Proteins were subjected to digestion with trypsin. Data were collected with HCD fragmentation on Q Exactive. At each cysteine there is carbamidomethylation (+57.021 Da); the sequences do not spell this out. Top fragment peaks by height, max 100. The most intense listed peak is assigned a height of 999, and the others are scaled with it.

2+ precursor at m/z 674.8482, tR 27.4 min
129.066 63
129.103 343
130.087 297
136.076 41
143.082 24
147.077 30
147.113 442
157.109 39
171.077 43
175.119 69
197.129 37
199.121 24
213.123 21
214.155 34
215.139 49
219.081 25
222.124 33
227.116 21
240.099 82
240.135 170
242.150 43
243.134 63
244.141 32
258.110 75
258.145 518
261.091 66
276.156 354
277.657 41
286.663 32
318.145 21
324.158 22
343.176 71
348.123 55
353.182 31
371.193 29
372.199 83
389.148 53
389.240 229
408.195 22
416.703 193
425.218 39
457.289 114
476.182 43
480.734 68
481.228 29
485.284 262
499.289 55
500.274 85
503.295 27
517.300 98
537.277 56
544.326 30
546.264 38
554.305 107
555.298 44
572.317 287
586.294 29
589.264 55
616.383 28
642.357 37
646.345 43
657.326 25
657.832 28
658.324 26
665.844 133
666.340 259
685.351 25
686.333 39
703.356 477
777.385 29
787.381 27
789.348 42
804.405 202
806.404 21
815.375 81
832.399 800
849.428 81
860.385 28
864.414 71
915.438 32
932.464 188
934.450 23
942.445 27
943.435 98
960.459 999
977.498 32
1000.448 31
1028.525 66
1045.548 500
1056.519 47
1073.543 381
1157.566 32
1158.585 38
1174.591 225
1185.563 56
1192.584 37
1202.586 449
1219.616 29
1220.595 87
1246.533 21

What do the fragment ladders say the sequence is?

The 2+ precursor ion, m/z 674.8482, has neutral mass 1347.682 Da.

y fragments, read from the C-terminus, starting with one water and one proton (19.018):
y1 147.113: +128.095 = K
y2 276.156: +129.043 = E
y3 389.240: +113.084 = L/I
y4 517.300: +128.060 = Q
y5 646.345: +129.045 = E
y6 777.385: +131.040 = M
y7 864.414: +87.029 = S
y8 977.498: +113.084 = L/I
y10 1192.584: +215.086 = a gap (could be N + T, or Q + S, in either order)
Between the last y ion and the whole peptide (MH+): 156.11 = R

From a start of one proton (1.007), the b ions read from the N-terminal end:
b2 244.141: +243.134 = a gap (could be D + K, or R + S, in either order)
b3 372.199: +128.058 = Q
b4 485.284: +113.085 = L/I
b5 572.317: +87.033 = S
b6 703.356: +131.039 = M
b7 832.399: +129.043 = E
b8 960.459: +128.060 = Q
b9 1073.543: +113.084 = L/I
b10 1202.586: +129.043 = E
From the last b ion up to MH+ less water: 128.09 = K

Joining the ladders at b 244.141 and y 1192.584: 87.03 = S

Result: RSQISMEQLEK, 1347.682 Da (calculated). The ladders do not distinguish L from I.

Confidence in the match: near certain
Interpreted peaks:
129.10 → y1-H2O+
130.09 → y1-NH3+
147.11 → y1+
214.16 → internal-QI-CO
215.14 → internal-LE-CO
219.08 → internal-SM
227.12 → b2-NH3+
240.10 → internal-EQ-H2O
242.15 → internal-QI
243.13 → internal-LE
244.14 → b2+
258.11 → internal-EQ
258.15 → y2-H2O+
261.09 → internal-ME
276.16 → y2+
277.66 → b5-H2O++
286.66 → b5++
343.18 → b6-H2O++
348.12 → internal-SME
353.18 → internal-EQL-H2O
371.19 → internal-EQL
372.20 → b3+
389.15 → internal-MEQ
389.24 → y3+
408.20 → b7-NH3++
416.70 → b7++
457.29 → a4+
476.18 → internal-SMEQ
480.73 → b8++
485.28 → b4+
499.29 → y4-H2O+
500.27 → y4-NH3+
517.30 → y4+
537.28 → b9++
544.33 → a5+
554.31 → b5-H2O+
572.32 → b5+
646.35 → y5+
665.84 → precursor-H2O++
666.34 → precursor-NH3++
685.35 → b6-H2O+
686.33 → b6-NH3+
703.36 → b6+
777.39 → y6+
804.41 → a7+
815.38 → b7-NH3+
832.40 → b7+
864.41 → y7+
932.46 → a8+
942.45 → b8-H2O+
943.44 → b8-NH3+
960.46 → b8+
977.50 → y8+
1045.55 → a9+
1056.52 → b9-NH3+
1073.54 → b9+
1174.59 → y10-H2O+
1185.56 → b10-NH3+
1192.58 → y10+
1202.59 → b10+